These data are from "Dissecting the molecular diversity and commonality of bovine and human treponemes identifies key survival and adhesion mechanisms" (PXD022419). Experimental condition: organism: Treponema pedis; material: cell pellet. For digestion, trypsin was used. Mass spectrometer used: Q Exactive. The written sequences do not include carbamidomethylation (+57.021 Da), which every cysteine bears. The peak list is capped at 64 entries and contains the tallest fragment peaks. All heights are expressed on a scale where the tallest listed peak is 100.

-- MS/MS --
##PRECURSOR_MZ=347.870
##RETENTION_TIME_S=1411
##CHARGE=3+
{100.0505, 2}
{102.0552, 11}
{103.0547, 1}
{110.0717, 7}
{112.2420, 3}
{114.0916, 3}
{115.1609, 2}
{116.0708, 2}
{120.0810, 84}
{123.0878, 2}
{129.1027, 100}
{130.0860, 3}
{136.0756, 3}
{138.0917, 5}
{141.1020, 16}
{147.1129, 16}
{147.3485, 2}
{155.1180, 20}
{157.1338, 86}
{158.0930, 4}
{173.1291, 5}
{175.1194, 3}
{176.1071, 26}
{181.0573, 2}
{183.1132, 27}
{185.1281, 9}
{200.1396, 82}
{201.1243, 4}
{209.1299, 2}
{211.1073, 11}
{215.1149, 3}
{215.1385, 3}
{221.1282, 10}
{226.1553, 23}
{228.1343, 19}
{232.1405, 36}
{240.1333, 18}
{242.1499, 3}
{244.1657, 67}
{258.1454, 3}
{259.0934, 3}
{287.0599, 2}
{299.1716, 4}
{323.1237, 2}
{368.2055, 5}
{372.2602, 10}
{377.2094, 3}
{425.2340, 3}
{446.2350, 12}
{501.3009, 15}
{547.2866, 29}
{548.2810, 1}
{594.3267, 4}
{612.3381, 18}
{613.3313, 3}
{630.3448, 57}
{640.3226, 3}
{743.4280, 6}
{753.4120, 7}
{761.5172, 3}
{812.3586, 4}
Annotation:
- y1-H2O, 129.1027
- a2, 157.1338
- y2, 244.1657
- y5, 630.3448
- y2-H2O, 226.1553
- y5-H2O, 612.3381
- y1, 147.1129
- y4, 501.3009
- immonium E, 102.0552
- y3, 372.2602
- b2, 185.1281
- y6, 743.4280
- b3, 299.1716
- y1-NH3, 130.0860
- y4-H2O 2+, 242.1499
ID: ALNIEEKPK (high, 99%)
Modifications: none
Backbone bonds with an ion: 7 of 8
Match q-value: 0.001
Residues the ladder does not order: A1-L2